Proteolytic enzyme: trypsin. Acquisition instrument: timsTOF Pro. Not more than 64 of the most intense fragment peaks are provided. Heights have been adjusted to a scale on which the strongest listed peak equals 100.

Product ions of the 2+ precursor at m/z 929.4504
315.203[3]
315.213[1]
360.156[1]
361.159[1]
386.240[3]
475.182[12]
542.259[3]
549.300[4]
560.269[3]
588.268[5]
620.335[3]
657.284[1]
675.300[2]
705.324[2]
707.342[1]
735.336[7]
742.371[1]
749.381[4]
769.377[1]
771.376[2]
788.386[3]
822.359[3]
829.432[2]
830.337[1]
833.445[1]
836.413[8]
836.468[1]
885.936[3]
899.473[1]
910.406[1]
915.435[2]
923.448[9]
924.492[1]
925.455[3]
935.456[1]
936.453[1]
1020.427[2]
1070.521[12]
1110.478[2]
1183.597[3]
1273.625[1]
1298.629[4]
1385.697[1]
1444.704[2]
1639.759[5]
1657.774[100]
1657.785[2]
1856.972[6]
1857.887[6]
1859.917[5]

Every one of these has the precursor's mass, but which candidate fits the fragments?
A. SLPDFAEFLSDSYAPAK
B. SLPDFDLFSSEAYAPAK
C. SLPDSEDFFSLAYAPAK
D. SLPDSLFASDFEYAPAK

Answer: B
Ion types: b and y; matched: 7 for A, 16 for B, 6 for C and 5 for D.

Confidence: very high
Fragment assignments: 315.203 (y3); 360.156 (internal-PDF); 386.240 (y4); 475.182 (internal-PDFD); 542.259 (b5-H2O); 549.300 (y5); 560.269 (b5); 588.268 (internal-PDFDL); 620.335 (y6); 657.284 (b6-H2O); 675.300 (b6); 735.336 (internal-PDFDLF); 749.381 (y7); 788.386 (b7); 836.413 (y8); 885.936 (y16++); 923.448 (y9); 935.456 (b8); 936.453 (b8 isotope); 1070.521 (y10); 1183.597 (y11); 1298.629 (y12); 1639.759 (y15-H2O); 1657.774 (y15); 1857.887 (parent)